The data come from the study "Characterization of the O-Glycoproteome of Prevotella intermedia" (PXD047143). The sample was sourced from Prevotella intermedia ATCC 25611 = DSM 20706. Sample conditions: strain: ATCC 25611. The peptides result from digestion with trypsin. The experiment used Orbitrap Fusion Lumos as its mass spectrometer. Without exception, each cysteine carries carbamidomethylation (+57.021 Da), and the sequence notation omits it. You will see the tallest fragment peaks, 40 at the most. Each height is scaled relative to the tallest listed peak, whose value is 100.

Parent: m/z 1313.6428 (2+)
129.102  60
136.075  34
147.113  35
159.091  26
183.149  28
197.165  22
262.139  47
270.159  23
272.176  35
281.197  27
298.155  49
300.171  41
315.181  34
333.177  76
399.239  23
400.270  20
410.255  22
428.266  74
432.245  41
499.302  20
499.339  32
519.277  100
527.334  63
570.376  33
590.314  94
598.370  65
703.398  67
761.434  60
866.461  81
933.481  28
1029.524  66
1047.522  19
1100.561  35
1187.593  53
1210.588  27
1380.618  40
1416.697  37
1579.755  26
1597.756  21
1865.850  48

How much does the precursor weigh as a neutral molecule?
2625.271 Da, found by subtracting 1.00728 from the m/z and multiplying the difference by 2.

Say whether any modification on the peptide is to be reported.
No modifications to list.

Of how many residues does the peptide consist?
23 residues in total.

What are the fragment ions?
147.11 [y1 +K] | 262.14 [y2 +D] | 333.18 [y3 +A] | 432.25 [y4 +V] | 519.28 [y5 +S] | 590.31 [y6 +A] | 703.40 [y7 +L] | 866.46 [y8 +Y] | 1029.52 [y9 +Y] | 1100.56 [y10 +A] | 1187.59 [y11 +S] | 1416.70 [y13 +TQ] | 1579.76 [y14 +Y] | 1865.85 [y17 +GDN] | 315.18 [b2 +KW] | 428.27 [b3 +I] | 527.33 [b4 +V] | 598.37 [b5 +A] | 761.43 [b6 +Y] | 933.48 [b8 +GD] | 1047.52 [b9 +N] | 1210.59 [b10 +Y] | 1597.76 [b14] | 129.10 [y1-H2O] | 298.16 [b2-NH3] | 410.26 [b3-H2O] | 400.27 [a3] | 499.34 [a4] | 570.38 [a5] | 272.18 [int(WI-CO)] | 300.17 [int(WI)] | 399.24 [int(WIV)] | 136.08 [immonium Y] | 159.09 [immonium W]

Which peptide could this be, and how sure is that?
* KWIVAYGDNYTQSAYYLASVADK (high, 99%)

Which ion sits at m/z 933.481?
The ion observed at m/z 933.481 is b8. It represents the first 8 residues (KWIVAYGD), charge 1+.

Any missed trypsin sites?
1, namely after K1.

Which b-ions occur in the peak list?
b2, b3, b4, b5, b6, b8, b9, b10 and b14.